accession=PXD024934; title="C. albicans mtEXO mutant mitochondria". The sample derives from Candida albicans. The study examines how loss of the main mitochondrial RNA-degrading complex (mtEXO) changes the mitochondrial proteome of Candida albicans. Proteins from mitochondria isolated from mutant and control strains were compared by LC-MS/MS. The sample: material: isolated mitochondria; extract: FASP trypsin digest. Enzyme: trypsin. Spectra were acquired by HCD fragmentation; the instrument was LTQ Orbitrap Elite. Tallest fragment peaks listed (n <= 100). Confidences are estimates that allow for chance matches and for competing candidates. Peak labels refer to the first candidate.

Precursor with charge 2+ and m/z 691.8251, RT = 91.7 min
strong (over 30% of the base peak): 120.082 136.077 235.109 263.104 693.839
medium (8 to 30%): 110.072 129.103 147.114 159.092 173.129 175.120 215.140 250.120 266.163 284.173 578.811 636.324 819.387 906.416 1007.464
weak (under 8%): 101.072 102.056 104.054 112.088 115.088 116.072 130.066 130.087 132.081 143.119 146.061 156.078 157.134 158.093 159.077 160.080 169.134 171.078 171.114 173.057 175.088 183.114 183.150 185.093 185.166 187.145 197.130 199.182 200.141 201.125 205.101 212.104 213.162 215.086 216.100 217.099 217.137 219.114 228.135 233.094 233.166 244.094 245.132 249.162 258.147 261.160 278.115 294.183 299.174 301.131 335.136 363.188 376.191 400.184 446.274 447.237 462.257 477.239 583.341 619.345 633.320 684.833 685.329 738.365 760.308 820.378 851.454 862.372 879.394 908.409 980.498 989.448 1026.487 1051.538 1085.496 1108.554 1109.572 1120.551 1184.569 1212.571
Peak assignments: y(1) +K 147.114, y(2) +H 284.173, y(3) +Y 447.237, y(4) +W 633.320, y(6) +GE 819.387, y(7) +S 906.416, y(8) +T 1007.464, y(9) +L 1120.551, b(2) +DF 263.104, b(3) +L 376.191, b(4) +T 477.239, y(1)-H2O 129.103, y(1)-NH3 130.087, y(2)-H2O 266.163, y(8)-H2O 989.448, a(2) 235.109, int LT-CO 187.145, int LT-H2O 197.130, int LT 215.140, int FL-CO 233.166, int FL 261.160, int YH 301.131, immonium E 102.056, immonium H 110.072, immonium F 120.082, immonium Y 136.077, immonium W 159.092
Top candidate: DFLTSGEWYHK [very high]
Calculated mass: 1381.6303 Da; Mass error: +3.9 ppm; Cleavages seen: 8 of 10; Protein match: Bifunctional AAA family ATPase chaperone/translocase (CAALFM_CR05970CA, Q5A283); Residues: 231-241; Precursor neutral mass: 1381.636 Da